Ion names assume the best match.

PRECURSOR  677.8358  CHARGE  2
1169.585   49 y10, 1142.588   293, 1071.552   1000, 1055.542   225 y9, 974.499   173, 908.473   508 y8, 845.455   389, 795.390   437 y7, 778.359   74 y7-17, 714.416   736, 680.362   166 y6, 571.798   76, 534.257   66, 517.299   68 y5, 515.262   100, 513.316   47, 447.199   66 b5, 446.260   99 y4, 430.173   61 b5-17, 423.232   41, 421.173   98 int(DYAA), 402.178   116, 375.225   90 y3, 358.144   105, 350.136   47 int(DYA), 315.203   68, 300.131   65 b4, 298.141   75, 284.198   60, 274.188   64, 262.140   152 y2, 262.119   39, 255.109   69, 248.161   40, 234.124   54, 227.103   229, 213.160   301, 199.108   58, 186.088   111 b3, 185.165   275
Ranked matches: {"GGANFLDYAAIDK": "near certain"}
Mods: none
Share of listed intensity explained: 34%
Backbone bonds with an ion: 9 of 12
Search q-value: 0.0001
Organism: Saccharomyces cerevisiae
Residues whose order the peaks leave open: G1-A3, D12-K13

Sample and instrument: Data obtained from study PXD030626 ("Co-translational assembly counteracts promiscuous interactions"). The sample derives from Saccharomyces cerevisiae. Sample conditions: material: affinity pull-down eluate. The proteins underwent trypsin digestion. What were the spectra measured on? Orbitrap Fusion Lumos. Multiply charged fragments may be listed at their singly charged m/z, since the data were charge-deconvoluted.